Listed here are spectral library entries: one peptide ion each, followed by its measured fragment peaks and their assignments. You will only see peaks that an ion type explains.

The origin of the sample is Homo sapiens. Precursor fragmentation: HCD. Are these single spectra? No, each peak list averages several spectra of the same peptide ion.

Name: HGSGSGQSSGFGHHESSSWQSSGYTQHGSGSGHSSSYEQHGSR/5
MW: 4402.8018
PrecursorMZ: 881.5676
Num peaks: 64
136.075 31 imm. Y
159.091 51 imm. W
167.092 19 a2
175.118 11 y1
195.087 100 b2
267.108 8 internal HE
282.119 14 b3
319.172 38 y3
426.173 8 b5
456.232 41 y4
483.195 12 b6
569.249 17 y10(2+)
584.290 40 y5
586.251 16 y17(3+)
592.249 17 b13(2+)
611.253 14 b7
637.777 10 y11(2+)
660.777 20 b14(2+)
675.612 17 b20(3+)
713.331 38 y6
725.298 32 b15(2+)
768.814 9 b16(2+)
781.832 10 y15(2+)
801.335 15 y16-18(2+)
801.836 18 y16-17(2+)
803.326 9 b17-18(2+)
810.343 65 y16(2+)
812.332 8 b17(2+)
842.342 12 b10
846.841 40 b18-18(2+)
855.846 22 b18(2+)
869.864 11 y17-18(2+)
870.364 14 y17-17(2+)
876.390 39 y7
877.969 16 precursor-18(5+)
878.166 54 precursor-17(5+)
878.366 86 precursor-17(5+) 13C
878.567 67 precursor-17(5+) 13C2
878.761 18 precursor-17(5+) 13C3
934.391 24 y18-17(2+)
934.889 37 y18-17(2+) 13C
939.881 19 b19-18(2+)
948.888 24 b19(2+)
963.425 51 y8
989.406 11 b11
993.424 28 y19(2+)
1012.916 20 b20(2+)
1013.415 28 b20(2+) 13C
1046.427 21 b12
1050.458 68 y9
1074.448 6 y30(3+)
1103.468 27 y21(2+)
1119.950 6 b23-17(2+)
1120.463 14 y10-17
1128.462 11 b23(2+)
1137.491 83 y10
1146.984 24 y22(2+)
1147.483 39 y22(2+) 13C
1181.496 9 y23-18(2+)
1181.993 17 y23-17(2+)
1183.487 42 b13
1190.502 57 y23(2+)
1246.021 13 y24-17(2+)
1619.676 13 y16
Confidence: 99%